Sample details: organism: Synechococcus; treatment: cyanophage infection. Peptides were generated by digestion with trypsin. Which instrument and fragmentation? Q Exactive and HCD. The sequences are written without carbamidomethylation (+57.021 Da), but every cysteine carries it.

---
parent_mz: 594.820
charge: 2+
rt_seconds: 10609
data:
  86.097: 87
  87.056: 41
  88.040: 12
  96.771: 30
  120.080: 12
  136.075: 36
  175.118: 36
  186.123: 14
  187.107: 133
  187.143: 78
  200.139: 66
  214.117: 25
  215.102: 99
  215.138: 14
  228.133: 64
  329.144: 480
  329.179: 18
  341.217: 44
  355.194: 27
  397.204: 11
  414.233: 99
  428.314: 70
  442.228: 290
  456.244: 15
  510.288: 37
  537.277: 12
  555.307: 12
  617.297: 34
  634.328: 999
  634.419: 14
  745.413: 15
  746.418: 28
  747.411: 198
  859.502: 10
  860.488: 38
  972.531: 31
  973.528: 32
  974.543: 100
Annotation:
mz,ion
175.12,y1 +R
537.28,y5
634.33,y6 +P
747.41,y7 +I
860.49,y8 +L
974.54,y9 +N
215.10,b2 +DV
329.14,b3 +N
442.23,b4 +L
555.31,b5 +I
617.30,y6-NH3
88.04,a1
187.11,a2
414.23,a4
186.12,VN-CO internal
200.14,NL-CO internal
214.12,VN internal
228.13,NL internal
341.22,NLI internal
86.10,immonium L/I
87.06,immonium N
120.08,immonium F
Rank 1: DVNLIPFSGAR - very strong
PTMs: none | Molecular formula: C53H85N15O16 | Monoisotopic mass: 1187.6299 Da | Share of listed intensity explained: 86% | Cleavages seen: 6 of 10 | Neutral mass: 1187.625 Da